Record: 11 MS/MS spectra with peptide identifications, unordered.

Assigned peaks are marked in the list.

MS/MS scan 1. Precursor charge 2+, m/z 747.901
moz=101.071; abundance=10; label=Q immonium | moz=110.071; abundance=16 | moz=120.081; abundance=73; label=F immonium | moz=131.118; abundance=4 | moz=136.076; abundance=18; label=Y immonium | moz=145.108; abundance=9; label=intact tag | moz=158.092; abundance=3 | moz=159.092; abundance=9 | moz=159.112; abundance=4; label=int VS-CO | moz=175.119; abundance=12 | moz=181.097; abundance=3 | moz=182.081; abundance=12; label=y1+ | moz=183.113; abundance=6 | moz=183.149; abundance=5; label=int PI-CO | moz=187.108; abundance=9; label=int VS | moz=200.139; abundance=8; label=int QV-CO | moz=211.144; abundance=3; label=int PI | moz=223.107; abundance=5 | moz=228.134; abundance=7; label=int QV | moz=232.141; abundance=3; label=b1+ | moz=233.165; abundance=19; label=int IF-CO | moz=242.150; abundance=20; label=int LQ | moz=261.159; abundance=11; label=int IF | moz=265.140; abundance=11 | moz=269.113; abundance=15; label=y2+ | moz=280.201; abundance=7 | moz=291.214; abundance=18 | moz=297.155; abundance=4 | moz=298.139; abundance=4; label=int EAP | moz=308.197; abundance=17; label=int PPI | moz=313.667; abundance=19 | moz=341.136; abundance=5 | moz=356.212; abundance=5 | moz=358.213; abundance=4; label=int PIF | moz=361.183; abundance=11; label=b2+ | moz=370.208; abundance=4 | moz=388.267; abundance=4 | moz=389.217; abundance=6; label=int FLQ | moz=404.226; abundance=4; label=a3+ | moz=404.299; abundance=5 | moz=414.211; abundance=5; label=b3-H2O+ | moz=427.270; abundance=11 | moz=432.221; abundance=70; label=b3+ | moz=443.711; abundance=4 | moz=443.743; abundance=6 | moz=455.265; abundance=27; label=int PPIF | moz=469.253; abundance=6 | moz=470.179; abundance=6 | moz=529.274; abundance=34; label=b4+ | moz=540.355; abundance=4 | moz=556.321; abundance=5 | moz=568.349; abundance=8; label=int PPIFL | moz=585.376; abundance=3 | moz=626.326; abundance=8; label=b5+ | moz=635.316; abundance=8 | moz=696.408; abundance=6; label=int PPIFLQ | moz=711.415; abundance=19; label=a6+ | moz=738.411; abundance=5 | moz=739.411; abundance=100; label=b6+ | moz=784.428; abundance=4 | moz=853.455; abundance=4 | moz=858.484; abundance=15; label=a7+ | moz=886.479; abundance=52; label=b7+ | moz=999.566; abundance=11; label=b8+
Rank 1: [+144.1021]-SEAPPIFLQVSY
Reliability: 0.99

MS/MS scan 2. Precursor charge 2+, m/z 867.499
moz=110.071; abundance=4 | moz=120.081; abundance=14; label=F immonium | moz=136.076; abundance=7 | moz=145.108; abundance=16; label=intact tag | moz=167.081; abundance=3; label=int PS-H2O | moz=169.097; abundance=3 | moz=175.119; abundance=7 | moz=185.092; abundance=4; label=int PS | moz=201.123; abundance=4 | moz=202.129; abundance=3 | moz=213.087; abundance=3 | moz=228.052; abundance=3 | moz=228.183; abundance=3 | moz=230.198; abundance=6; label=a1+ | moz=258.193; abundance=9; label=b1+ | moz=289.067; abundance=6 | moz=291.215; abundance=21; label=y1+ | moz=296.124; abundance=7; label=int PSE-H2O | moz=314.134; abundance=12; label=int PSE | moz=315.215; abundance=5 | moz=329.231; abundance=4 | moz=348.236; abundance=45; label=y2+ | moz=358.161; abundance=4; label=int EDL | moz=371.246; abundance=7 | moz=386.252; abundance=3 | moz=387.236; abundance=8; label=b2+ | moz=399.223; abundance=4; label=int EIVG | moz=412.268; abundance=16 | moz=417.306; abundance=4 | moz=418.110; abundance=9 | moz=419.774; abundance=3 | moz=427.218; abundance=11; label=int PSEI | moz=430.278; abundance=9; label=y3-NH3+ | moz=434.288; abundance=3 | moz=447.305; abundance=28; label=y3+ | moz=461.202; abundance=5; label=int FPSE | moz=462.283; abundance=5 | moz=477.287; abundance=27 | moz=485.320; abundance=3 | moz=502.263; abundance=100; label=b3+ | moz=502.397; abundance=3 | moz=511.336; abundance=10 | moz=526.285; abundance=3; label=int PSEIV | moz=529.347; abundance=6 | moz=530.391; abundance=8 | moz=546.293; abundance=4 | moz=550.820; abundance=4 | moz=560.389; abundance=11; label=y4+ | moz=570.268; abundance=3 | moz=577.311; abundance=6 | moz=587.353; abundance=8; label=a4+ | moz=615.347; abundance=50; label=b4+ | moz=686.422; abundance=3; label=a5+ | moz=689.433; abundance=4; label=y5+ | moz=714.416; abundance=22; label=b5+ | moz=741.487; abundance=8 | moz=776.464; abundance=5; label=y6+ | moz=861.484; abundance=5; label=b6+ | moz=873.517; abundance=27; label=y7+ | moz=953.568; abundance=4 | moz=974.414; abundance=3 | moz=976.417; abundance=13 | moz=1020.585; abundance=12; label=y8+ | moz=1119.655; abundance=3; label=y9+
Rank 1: [+144.1021]-LEDLVFPSEIVGK[+144.1021]
Reliability: 0.99

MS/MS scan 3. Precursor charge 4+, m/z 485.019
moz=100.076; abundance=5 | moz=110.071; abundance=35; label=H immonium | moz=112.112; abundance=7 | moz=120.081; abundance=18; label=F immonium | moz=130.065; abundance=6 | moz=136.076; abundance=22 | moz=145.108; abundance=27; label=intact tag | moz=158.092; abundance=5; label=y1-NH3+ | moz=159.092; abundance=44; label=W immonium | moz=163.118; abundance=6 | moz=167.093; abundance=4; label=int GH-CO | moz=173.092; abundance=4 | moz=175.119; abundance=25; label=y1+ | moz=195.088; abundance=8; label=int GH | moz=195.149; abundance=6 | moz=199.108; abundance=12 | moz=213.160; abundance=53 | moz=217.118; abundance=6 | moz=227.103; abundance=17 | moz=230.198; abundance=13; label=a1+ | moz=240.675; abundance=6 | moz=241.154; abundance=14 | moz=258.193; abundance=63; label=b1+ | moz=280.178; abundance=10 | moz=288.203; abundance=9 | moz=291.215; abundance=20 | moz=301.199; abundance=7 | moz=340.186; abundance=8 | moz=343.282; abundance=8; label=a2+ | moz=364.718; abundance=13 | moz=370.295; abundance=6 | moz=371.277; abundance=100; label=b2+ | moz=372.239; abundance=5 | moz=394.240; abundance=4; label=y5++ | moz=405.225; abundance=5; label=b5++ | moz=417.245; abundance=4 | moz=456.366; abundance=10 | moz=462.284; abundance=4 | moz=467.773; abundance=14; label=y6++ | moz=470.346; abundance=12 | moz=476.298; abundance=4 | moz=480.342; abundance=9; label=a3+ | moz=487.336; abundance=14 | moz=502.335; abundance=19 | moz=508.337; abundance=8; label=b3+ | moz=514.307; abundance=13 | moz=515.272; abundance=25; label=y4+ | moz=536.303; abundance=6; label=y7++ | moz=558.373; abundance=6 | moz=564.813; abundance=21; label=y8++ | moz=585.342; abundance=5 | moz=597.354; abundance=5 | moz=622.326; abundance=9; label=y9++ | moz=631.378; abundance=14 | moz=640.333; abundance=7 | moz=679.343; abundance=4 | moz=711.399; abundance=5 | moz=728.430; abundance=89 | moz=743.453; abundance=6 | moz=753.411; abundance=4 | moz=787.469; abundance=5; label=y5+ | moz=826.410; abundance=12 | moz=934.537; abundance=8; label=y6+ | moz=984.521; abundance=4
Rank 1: [+144.1021]-LLHWN[+0.9840]GHFK[+144.1021]PWGR
Reliability: 0.90

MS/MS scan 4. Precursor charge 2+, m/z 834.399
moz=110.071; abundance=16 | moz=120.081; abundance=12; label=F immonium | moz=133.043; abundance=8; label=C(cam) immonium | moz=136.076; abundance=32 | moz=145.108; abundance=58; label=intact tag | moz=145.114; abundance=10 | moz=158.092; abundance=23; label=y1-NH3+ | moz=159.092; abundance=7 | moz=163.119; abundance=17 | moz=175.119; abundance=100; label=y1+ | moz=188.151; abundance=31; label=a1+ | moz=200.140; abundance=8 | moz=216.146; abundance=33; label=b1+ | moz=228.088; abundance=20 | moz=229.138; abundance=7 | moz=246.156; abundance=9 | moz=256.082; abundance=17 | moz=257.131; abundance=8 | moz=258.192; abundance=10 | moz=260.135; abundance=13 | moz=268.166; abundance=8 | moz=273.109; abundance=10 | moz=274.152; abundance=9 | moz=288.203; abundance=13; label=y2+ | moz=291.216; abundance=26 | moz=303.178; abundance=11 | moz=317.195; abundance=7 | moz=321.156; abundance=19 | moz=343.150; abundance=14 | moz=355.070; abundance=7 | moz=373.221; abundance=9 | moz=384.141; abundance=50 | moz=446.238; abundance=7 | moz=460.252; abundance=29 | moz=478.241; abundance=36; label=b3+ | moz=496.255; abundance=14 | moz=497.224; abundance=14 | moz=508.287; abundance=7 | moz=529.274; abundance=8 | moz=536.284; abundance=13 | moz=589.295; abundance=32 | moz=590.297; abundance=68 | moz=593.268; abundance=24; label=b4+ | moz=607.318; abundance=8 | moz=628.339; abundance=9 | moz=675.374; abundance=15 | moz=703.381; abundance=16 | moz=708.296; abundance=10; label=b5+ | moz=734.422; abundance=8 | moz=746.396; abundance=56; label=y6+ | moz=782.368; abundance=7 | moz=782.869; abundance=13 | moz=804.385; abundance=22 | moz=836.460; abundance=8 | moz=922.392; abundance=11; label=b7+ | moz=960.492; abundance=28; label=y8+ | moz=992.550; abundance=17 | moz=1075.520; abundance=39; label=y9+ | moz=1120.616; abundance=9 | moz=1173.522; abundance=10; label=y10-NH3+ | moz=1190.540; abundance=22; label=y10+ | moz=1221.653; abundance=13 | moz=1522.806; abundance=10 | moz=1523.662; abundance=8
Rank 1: [+144.1021]-AFDN[+0.9840]DVDALC[+57.0215]NLR
Reliability: 0.99

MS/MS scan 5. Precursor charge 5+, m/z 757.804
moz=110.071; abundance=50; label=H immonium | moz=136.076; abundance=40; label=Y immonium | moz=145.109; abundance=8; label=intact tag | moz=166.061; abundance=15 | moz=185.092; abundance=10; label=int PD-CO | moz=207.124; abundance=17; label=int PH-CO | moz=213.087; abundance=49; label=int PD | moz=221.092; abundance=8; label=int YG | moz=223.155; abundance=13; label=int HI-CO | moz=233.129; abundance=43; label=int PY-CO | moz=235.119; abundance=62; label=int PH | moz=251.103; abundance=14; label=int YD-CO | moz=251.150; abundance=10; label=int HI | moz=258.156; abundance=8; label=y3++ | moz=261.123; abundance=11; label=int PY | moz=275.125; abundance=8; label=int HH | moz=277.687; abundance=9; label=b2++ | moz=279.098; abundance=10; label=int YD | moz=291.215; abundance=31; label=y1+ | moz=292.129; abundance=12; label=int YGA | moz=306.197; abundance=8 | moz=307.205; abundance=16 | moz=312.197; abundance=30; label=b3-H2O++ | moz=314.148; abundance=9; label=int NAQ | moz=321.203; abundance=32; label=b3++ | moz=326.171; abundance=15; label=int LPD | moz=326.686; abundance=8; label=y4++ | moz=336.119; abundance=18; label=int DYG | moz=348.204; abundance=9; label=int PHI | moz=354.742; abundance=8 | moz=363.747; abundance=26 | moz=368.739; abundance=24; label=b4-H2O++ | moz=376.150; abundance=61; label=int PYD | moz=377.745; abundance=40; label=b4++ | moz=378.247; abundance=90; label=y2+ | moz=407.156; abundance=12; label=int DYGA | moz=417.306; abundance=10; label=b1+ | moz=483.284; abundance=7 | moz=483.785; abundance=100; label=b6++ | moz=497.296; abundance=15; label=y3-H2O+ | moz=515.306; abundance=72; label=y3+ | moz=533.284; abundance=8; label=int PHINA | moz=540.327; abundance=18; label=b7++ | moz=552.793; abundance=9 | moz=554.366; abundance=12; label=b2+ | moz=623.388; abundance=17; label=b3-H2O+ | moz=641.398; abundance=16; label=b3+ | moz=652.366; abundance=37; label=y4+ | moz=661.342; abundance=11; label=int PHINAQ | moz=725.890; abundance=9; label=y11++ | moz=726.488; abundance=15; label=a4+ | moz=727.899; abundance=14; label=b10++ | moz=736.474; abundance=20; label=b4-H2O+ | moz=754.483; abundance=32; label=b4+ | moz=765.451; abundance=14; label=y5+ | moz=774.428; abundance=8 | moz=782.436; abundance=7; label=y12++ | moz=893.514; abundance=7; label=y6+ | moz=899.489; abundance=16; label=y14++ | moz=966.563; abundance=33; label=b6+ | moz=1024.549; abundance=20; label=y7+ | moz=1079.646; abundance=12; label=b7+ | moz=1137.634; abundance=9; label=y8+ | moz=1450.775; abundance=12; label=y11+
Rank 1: [+144.1021]-K[+144.1021]HSLPDLPYDYGALEPHINAQIMQLHHSK[+144.1021]
Reliability: 0.99

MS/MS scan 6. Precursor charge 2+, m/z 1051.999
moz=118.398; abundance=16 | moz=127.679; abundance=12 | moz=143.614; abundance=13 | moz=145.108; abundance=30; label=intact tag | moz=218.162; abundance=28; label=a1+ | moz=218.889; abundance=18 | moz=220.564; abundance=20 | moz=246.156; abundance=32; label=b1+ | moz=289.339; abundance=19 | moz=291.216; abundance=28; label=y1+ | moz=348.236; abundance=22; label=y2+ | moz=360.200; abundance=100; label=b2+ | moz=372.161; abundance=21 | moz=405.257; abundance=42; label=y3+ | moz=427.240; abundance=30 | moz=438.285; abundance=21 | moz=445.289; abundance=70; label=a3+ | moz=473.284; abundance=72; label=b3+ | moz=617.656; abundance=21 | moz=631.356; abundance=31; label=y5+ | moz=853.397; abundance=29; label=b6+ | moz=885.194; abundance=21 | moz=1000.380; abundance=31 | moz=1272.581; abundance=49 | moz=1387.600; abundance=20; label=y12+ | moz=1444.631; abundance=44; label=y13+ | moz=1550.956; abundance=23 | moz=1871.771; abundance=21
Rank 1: [+144.1021]-TNIWGDMVC[+57.0215]AGTPEGGK[+144.1021] with a sodium ion in place of a proton (+21.982 Da) (unlocalised)
Reliability: 0.90

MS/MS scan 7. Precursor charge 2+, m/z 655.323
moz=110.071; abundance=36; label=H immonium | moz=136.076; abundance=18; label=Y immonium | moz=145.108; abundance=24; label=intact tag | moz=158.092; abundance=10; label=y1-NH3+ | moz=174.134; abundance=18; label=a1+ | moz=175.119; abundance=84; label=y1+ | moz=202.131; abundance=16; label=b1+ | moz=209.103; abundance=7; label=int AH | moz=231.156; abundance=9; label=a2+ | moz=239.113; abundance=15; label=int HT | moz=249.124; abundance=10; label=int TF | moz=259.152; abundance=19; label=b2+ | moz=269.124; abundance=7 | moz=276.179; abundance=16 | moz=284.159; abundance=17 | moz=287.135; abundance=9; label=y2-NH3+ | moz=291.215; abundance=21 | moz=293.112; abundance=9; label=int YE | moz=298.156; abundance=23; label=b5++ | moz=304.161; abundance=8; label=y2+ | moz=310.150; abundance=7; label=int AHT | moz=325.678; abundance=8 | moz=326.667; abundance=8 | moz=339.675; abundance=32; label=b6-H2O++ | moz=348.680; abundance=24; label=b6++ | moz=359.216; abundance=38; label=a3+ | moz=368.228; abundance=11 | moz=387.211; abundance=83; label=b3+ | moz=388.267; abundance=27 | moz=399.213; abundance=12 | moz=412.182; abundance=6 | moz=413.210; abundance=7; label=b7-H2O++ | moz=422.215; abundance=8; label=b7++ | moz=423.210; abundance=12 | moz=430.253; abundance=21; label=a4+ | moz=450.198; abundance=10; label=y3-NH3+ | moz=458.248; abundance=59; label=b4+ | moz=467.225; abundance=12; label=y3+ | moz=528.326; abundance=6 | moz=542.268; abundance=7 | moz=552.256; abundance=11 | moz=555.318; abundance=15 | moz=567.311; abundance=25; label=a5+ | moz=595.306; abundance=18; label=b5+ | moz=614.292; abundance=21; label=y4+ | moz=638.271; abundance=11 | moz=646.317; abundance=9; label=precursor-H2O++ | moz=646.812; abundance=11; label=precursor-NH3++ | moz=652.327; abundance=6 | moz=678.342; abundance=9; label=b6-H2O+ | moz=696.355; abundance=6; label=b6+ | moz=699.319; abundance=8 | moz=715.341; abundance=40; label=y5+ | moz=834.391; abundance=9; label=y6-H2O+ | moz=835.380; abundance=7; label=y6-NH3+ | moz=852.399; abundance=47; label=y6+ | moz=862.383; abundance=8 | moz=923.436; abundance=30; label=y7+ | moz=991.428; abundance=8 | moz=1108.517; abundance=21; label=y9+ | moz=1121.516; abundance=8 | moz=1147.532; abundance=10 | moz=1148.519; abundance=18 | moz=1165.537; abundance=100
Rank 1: [+144.1021]-GGQAHTFYER
Reliability: 0.99

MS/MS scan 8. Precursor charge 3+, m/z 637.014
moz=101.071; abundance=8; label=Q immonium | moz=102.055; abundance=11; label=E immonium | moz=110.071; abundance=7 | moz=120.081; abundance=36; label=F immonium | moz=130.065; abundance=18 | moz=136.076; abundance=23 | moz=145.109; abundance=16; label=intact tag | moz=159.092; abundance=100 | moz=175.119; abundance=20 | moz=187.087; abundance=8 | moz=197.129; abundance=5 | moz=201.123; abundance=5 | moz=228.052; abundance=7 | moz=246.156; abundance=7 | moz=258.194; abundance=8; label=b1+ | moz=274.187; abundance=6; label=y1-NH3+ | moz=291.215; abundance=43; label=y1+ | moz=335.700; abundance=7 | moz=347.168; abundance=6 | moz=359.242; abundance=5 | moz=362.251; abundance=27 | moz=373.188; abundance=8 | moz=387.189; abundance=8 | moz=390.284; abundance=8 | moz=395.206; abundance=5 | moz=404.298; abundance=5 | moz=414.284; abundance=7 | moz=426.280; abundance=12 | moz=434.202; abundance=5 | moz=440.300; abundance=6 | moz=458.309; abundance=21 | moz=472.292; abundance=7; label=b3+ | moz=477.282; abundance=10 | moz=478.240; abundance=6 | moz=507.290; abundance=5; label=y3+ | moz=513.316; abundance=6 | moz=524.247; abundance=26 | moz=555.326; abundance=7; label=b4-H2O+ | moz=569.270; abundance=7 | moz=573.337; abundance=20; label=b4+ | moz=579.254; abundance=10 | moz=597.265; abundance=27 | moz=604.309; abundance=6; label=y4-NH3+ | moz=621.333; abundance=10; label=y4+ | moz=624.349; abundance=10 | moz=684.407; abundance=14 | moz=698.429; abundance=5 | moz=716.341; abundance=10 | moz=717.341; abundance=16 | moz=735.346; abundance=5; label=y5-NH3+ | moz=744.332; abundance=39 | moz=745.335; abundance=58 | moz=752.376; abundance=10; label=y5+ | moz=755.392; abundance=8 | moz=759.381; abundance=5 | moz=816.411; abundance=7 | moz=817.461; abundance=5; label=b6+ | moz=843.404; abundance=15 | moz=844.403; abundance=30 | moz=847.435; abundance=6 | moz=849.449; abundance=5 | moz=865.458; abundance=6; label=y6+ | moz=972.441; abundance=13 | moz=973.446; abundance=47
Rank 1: [+144.1021]-IVN[+0.9840]TPFQVLMNSEK[+144.1021]
Reliability: 0.98

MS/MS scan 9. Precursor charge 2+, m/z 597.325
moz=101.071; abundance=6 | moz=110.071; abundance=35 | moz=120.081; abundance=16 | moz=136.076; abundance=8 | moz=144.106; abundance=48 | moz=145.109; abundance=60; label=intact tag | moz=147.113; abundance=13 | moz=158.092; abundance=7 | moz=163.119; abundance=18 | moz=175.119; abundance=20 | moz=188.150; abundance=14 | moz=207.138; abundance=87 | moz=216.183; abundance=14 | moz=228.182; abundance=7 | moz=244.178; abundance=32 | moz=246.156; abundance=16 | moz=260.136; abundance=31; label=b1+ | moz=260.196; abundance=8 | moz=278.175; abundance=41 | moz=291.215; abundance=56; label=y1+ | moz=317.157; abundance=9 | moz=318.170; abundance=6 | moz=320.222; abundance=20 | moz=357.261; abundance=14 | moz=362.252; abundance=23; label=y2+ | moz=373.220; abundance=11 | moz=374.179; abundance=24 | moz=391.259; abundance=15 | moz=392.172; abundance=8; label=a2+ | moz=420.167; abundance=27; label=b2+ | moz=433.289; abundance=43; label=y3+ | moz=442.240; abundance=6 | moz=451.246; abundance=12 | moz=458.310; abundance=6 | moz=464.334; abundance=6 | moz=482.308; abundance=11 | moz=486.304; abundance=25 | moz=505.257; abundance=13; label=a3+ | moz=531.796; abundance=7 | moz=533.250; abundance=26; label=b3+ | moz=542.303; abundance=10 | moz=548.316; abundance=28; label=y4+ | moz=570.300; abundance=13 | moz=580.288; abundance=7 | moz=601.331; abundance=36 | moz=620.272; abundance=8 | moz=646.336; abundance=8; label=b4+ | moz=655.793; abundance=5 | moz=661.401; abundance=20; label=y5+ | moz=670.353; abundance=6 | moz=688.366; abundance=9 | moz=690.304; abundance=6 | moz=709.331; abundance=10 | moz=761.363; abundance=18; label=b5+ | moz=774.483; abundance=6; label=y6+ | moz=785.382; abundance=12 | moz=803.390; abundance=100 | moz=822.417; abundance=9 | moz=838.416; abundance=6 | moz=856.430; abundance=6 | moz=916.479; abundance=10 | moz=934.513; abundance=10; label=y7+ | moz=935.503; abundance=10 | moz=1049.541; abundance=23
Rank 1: [+144.1021]-DC[+57.0215]LIN[+0.9840]AAK[+144.1021]
Reliability: 0.99

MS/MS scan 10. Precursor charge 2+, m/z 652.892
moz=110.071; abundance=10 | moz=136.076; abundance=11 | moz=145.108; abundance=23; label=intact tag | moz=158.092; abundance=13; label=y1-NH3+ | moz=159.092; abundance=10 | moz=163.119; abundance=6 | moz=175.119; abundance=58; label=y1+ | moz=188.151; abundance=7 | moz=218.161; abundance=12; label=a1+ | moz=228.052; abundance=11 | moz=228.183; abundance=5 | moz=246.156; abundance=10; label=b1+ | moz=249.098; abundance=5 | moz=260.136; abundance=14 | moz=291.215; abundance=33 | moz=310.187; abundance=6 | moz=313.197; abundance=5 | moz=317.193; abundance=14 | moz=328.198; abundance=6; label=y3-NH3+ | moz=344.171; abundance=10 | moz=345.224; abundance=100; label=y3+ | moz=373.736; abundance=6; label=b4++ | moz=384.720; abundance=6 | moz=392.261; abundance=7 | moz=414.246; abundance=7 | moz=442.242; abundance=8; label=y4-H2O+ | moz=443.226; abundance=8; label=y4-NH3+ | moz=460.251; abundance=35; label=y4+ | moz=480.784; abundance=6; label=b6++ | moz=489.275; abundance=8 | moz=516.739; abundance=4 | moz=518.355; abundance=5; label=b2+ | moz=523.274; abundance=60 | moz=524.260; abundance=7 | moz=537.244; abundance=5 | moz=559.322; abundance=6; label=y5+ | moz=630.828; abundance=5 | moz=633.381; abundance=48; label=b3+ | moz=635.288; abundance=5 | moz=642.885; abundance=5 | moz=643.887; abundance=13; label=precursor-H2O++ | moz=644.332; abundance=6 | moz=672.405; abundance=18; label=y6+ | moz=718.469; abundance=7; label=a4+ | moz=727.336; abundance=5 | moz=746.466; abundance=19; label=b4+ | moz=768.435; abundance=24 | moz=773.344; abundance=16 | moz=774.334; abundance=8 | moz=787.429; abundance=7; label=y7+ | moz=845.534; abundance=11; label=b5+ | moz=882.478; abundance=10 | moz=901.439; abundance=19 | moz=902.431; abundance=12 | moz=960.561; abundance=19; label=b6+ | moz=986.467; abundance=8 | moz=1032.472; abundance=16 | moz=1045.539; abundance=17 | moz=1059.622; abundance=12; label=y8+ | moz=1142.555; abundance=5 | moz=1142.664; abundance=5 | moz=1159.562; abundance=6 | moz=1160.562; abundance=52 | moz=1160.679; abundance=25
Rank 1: [+144.1021]-TK[+144.1021]DIVN[+0.9840]GLR
Reliability: 0.99

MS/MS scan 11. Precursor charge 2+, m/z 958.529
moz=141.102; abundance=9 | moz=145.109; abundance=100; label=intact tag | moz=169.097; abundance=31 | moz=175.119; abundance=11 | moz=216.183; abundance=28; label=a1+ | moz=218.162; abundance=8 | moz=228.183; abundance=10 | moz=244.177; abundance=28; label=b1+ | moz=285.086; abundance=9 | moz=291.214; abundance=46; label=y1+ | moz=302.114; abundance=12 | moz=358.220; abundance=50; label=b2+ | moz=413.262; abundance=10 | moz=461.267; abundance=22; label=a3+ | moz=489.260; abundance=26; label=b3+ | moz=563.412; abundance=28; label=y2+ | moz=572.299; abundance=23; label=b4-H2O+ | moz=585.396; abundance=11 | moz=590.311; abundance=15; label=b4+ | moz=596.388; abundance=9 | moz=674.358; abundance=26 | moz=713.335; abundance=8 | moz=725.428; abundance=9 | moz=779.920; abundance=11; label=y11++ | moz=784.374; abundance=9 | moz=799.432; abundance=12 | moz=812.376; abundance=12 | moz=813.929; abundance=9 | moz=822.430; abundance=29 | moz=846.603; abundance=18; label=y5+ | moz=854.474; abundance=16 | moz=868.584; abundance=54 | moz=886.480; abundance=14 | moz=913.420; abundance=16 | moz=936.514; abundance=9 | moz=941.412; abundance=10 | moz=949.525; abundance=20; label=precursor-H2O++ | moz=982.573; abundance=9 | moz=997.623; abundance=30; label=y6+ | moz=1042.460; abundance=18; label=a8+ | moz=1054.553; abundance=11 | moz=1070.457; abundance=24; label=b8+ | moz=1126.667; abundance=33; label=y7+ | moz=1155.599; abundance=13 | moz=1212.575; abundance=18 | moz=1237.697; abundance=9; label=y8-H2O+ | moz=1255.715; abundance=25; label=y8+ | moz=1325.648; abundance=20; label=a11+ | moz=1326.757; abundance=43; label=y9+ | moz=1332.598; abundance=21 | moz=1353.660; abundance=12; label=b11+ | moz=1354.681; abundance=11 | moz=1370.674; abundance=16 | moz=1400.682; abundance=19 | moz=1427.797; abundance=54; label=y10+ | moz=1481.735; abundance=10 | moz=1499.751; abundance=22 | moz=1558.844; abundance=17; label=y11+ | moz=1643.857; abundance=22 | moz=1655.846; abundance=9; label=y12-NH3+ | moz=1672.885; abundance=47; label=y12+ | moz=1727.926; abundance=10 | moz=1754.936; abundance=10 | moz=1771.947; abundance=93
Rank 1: [+144.1021]-VNMTAEEEGLLK[+144.1021]K[+144.1021] + a sodium ion in place of a proton (+21.982 Da) (site open)
Reliability: 0.90

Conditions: Biological source: Mus musculus. The sample: material: sperm; itraq mix: Cmtm4 knockout and wild type. enzyme=trypsin. The instrument used was Q Exactive.